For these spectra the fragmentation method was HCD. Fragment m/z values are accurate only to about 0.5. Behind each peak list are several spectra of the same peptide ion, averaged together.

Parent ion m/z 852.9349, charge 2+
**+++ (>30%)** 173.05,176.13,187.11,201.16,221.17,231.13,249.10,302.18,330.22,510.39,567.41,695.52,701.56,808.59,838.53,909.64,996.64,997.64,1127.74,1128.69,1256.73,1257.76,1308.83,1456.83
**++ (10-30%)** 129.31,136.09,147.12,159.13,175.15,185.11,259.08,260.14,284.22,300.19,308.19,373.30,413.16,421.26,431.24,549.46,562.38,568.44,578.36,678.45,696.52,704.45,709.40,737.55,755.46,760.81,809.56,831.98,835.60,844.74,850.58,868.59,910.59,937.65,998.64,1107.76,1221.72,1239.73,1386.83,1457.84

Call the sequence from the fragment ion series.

The neutral mass is 1703.855 Da for the 2+ precursor at m/z 852.9349.

Start at 19.018 (water plus a proton) and follow the y series from the C-terminus:
y1 147.12: +128.10 = K/Q
y2 260.14: +113.02 = L/I
y3 373.30: +113.16 = L/I
y4 510.39: +137.09 = H
y5 567.41: +57.02 = G
y6 695.52: +128.11 = K/Q
y7 808.59: +113.07 = L/I
y8 909.64: +101.05 = T
y9 996.64: +87.00 = S
y10 1127.74: +131.10 = M
y11 1256.73: +128.99 = E
y13 1456.83: +200.10 = possibly A + E, or C + P, or L/I + S, or T + V (order not shown)
MH+ - last y ion: 248.03 = possibly F + T, or M(+15.99) + T (order not shown)

Starting from a proton (1.007), the b series reads from the N-terminus:
b2 249.10: +248.09 = possibly F + T, or M(+15.99) + T (order not shown)
b? 578.36: +329.26 = residues left unassigned
b? 709.40: +131.04 = M

Reading, N- to C-terminus: [248.09][200.10]EMSTL(K/Q)GHLL(K/Q) (unresolved stretches are given as masses). Any L could be I.

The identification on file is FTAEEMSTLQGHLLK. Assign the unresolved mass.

- FT: calculated 248.116, observed 248.09
- AE: calculated 200.080, observed 200.10
Calculated mass 1703.855 Da; observed 1703.855 Da.

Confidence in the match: almost certain
Fragment annotation:
mz,ion
147.12,y1
221.17,a2
231.13,b2-18
249.10,b2
260.14,y2
302.18,b3-18
373.30,y3
421.26,a4
431.24,b4-18
510.39,y4
549.46,y5-18
567.41,y5
568.44,y5 M+1
578.36,b5
678.45,y6-17
695.52,y6
696.52,y6 M+1
709.40,b6
808.59,y7
809.56,y7 M+1
909.64,y8
910.59,y8 M+1
996.64,y9
997.64,y9 M+1
1127.74,y10
1128.69,y10 M+1
1239.73,y11-17
1256.73,y11
1257.76,y11 M+1
1456.83,y13
1457.84,y13 M+1